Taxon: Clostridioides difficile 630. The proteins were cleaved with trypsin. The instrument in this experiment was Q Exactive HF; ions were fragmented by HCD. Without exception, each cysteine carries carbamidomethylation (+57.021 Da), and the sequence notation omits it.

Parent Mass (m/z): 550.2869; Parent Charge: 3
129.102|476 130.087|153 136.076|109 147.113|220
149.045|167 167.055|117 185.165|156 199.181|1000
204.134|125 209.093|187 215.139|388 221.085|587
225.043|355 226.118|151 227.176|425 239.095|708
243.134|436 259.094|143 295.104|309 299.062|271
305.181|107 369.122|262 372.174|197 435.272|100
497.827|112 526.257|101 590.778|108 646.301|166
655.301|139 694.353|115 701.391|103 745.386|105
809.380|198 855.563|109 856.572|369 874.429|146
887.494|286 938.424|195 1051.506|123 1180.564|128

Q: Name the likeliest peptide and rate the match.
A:
1. LLIEELEDNM(+15.99)KTGK	99%

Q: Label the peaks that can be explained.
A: y1-18 at 129.102, y1-17 at 130.087, y1 at 147.113, a2 at 199.181, y2 at 204.134, b2 at 227.176, y3 at 305.181, internal-IEE at 372.174, y9(2+) at 526.257, y10(2+) at 590.778, y11-18(2+) at 646.301, y11(2+) at 655.301, y6 at 694.353, y7-64 at 745.386, y7 at 809.380, y8-64 at 874.429, y8 at 938.424, y9 at 1051.506, y10 at 1180.564

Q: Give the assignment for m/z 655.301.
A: The ion at m/z 655.301 is y11(2+), corresponding to the last 11 residues (EELEDNMKTGK), charge 2+.

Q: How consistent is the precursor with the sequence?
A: The theoretical m/z is 550.2869, which gives an error of 0.0 ppm.

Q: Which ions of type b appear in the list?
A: b2.